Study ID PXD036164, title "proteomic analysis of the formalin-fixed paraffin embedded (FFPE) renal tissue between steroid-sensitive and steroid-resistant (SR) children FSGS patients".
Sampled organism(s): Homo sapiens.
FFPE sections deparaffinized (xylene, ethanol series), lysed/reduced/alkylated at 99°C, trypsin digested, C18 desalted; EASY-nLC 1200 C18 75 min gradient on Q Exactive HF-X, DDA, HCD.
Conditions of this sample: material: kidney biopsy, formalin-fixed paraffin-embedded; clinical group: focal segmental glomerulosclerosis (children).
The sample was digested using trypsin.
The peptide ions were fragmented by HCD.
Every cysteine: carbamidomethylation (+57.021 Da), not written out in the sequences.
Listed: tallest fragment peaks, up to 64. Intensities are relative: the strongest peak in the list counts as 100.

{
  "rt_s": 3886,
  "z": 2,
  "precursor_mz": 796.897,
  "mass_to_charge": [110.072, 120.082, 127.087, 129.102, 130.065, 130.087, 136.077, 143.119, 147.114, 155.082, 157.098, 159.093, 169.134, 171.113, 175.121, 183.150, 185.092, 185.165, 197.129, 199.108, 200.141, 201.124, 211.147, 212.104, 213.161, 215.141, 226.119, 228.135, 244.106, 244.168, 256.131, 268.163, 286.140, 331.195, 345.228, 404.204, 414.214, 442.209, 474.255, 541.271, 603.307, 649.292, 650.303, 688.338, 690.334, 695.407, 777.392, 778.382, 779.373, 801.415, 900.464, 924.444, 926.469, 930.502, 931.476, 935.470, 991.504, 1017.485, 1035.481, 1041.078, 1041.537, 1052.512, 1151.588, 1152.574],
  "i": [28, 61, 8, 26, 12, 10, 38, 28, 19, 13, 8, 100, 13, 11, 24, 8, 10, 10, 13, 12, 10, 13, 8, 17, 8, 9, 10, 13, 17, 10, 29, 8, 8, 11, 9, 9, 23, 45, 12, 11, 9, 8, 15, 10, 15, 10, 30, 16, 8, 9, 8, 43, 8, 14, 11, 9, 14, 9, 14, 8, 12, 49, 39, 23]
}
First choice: [+27.9949]-GLGWVQFSSEEGLR - 0.85
PTMs: formylation on the N-terminus | Formula: C71H105N19O23 | Intensity explained: 45% | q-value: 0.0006 | Source protein: SRA stem-loop-interacting RNA-binding protein, mitochondrial (SLIRP, Q9GZT3) | Protein positions: 61-74 | Protein's organism: Homo sapiens | Observed mass: 1591.779 Da
Labelled peaks:
175.121: y1
345.228: y3
603.307: y5
690.334: y6
924.444: y8
1052.512: y9
1151.588: y10
199.108: b2
256.131: b3
442.209: b4
541.271: b5
1035.481: y9-NH3
171.113: a2
228.135: a3
414.214: a4
120.082: Imm-F
159.093: Imm-W